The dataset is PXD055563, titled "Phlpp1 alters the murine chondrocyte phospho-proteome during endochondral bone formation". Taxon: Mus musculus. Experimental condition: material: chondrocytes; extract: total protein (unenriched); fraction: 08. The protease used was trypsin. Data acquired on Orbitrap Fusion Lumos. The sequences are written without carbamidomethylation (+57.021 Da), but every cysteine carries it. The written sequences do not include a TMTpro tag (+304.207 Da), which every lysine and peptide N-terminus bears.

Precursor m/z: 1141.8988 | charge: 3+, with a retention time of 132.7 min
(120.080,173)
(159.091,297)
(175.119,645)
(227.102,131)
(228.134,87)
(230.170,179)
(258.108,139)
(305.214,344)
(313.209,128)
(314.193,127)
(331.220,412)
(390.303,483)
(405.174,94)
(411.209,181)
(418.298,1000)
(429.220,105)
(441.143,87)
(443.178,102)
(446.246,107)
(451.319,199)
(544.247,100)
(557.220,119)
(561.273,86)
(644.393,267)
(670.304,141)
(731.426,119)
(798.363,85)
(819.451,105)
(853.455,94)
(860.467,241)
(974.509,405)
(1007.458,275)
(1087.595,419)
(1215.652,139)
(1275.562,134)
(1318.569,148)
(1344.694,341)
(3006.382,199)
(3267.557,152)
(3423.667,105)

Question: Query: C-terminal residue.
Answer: That is arginine (R).

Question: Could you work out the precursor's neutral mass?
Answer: The expression (m/z − 1.00728) × 3 evaluates to 3422.675 Da.

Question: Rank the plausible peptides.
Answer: LPESENLQEFWANLIGGVDMVTDDDRR
Posterior probability: 99%
Other candidates: n/a

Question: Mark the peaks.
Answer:
y1: 175.119
y2: 331.220
y3: 446.246
y4: 561.273
y8: 1007.458
y26: 3006.382
b1: 418.298
b3: 644.393
b4: 731.426
b5: 860.467
b6: 974.509
b7: 1087.595
b8: 1215.652
b9: 1344.694
y2-H2O: 313.209
y2-NH3: 314.193
y3-NH3: 429.220
y4-NH3: 544.247
y12-NH3: 1318.569
a1: 390.303
parent: 3423.667
int. PE: 227.102
int. NL: 228.134
int. QE: 258.108
int. QEF: 405.174
int. PESE: 443.178
int. PESEN: 557.220
int. PESENL: 670.304
imm(F): 120.080
imm(W): 159.091
intact tag: 305.214

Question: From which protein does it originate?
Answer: Fatty acid synthase (Fasn, P19096), residues 13 to 39.

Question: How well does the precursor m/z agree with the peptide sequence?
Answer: Calculated m/z 1141.8985 implies an error of +0.2 ppm.